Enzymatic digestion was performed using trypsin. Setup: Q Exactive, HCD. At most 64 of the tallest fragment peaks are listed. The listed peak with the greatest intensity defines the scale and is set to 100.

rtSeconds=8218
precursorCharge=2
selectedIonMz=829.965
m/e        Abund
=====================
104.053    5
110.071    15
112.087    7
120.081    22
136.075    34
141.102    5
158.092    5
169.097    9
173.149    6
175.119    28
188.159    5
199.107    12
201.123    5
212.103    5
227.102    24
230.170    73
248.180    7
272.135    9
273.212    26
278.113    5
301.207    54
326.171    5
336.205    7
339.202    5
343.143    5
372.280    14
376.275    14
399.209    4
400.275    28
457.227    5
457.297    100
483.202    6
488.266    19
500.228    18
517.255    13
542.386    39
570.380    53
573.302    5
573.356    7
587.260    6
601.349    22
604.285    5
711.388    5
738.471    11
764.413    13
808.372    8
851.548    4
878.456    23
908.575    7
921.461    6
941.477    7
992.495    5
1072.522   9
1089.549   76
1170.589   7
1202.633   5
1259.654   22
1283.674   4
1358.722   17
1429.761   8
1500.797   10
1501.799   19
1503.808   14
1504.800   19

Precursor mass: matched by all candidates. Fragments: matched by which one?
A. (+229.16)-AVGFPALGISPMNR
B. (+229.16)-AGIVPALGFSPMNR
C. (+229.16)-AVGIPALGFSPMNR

C - (+229.16)-AVGIPALGFSPMNR.

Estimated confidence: near certain
Assignments:
* 457.297 = b3
* 1089.549 = y10
* 230.170 = cleaved tag
* 301.207 = b1
* 570.380 = b4
* 542.386 = a4
* 400.275 = b2
* 175.119 = y1
* 273.212 = a1
* 1259.654 = y12
* 120.081 = imm F
* 500.228 = y4-17
* 1358.722 = y13
* 372.280 = a2
* 517.255 = y4
* 738.471 = b6
* 272.135 = y2-17
* 169.097 = int PA
* 1072.522 = y10-17
* 808.372 = y7
* 908.575 = b8
* 112.087 = imm R-17
* 587.260 = y5-17
* 921.461 = y8
* 1202.633 = y11
* 158.092 = y1-17
* 343.143 = int PMN
* 992.495 = y9
* 141.102 = int PA-28
* 104.053 = imm M
* 573.302 = int PALGFS
* 339.202 = int GIPA
* 604.285 = y5
* 851.548 = b7